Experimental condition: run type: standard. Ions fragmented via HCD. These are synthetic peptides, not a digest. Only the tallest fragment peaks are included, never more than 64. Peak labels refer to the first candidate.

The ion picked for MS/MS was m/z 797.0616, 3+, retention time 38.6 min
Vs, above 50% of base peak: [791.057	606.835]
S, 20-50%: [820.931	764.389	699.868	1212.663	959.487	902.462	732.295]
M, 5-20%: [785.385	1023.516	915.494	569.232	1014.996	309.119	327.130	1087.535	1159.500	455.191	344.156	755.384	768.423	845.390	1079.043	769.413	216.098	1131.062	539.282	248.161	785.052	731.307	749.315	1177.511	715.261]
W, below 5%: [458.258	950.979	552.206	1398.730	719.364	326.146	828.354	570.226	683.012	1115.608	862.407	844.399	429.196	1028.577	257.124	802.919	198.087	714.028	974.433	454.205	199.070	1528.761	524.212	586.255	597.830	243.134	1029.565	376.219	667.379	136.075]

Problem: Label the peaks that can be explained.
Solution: 248.161 -> y2+ +TK | 376.219 -> y3+ +Q | 539.282 -> y4+ +Y | 667.379 -> y5+ +K | 768.423 -> y6+ +T | 915.494 -> y7+ +F | 1028.577 -> y8+ +I | 1115.608 -> y9+ +S | 1212.663 -> y10+ +P | 606.835 -> y10++ | 1398.730 -> y12+ +GE | 699.868 -> y12++ | 764.389 -> y13++ +E | 820.931 -> y14++ +L | 902.462 -> y15++ +Y | 959.487 -> y16++ +N | 1023.516 -> y17++ +Q | 1087.535 -> y18++ +Q | 1131.062 -> y19++ +S | 216.098 -> b2+ +QS | 344.156 -> b3+ +Q | 586.255 -> b5+ +QN | 749.315 -> b6+ +Y | 862.407 -> b7+ +L | 1177.511 -> b10+ +EGE | 597.830 -> y10-H2O++ | 755.384 -> y13-H2O++ | 950.979 -> y16-NH3++ | 1014.996 -> y17-NH3++ | 198.087 -> b2-H2O+ | 199.070 -> b2-NH3+ | 326.146 -> b3-H2O+ | 327.130 -> b3-NH3+ | 454.205 -> b4-H2O+ | 455.191 -> b4-NH3+ | 569.232 -> b5-NH3+ | 731.307 -> b6-H2O+ | 732.295 -> b6-NH3+ | 844.399 -> b7-H2O+ | 974.433 -> b8-NH3+ | 1159.500 -> b10-H2O+ | 791.057 -> parent-H2O+++ | 243.134 -> int(LE) | 257.124 -> int(QQ) | 429.196 -> int(LEGE) | 136.075 -> imm(Y)

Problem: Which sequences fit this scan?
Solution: {"QSQQNYLEGEPSIFTKYQTK": "99%"}